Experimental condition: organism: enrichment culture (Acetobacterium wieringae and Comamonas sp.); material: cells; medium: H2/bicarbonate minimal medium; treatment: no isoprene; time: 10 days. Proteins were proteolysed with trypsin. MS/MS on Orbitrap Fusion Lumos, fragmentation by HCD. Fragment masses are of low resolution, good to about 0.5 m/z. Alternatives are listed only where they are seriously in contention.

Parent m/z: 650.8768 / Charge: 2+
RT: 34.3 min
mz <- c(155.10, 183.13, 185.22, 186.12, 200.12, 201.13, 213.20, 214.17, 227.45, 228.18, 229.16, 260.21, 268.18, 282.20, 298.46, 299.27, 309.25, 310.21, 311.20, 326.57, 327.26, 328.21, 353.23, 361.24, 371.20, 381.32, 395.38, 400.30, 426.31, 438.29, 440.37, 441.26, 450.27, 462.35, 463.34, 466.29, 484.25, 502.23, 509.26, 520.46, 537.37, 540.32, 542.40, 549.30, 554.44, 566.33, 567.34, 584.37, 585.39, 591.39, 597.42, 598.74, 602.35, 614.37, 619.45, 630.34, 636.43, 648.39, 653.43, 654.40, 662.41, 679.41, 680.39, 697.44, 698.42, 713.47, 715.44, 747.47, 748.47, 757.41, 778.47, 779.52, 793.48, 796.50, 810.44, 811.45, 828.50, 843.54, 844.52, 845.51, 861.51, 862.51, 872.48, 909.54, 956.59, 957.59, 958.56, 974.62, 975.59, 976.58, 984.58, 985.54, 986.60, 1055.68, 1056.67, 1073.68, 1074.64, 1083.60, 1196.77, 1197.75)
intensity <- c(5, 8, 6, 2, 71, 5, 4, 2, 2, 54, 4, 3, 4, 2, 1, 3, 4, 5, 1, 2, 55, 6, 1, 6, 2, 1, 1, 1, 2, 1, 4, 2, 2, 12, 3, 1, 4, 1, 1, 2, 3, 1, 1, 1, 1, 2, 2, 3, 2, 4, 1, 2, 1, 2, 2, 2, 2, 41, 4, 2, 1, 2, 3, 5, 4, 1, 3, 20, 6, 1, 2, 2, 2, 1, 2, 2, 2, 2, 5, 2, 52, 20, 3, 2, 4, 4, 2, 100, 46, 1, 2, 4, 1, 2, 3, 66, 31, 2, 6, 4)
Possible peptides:
  NLVLNVGETTIK (0.99)
Mods: none
Mass error: -0.6 ppm
Explained intensity: 79%
Bonds covered: 9 of 11
Precursor neutral mass: 1299.739 Da
Fragment annotation: y9 974.62, a2 200.12, y10 1073.68, b3 327.26, b2 228.18, y8 861.51, y9 13C 975.59, y6 648.39, y10 13C 1074.64, y7 747.47, y8 13C 862.51, y4 462.35, y7 13C 748.47, y3 361.24, b3-NH3 310.21, y8-NH3 844.52, y5 591.39, y9-NH3 957.59, b6 653.43, b4 440.37, b3-H2O 309.25, y9-H2O 956.59, y10-NH3 1056.67, a3 299.27, y2 260.21, y4 13C 463.34, y10-H2O 1055.68, b6-NH3 636.43, y8-NH3 13C 845.51, y6-H2O 630.34, y9-NH3 13C 958.56, b6 13C 654.40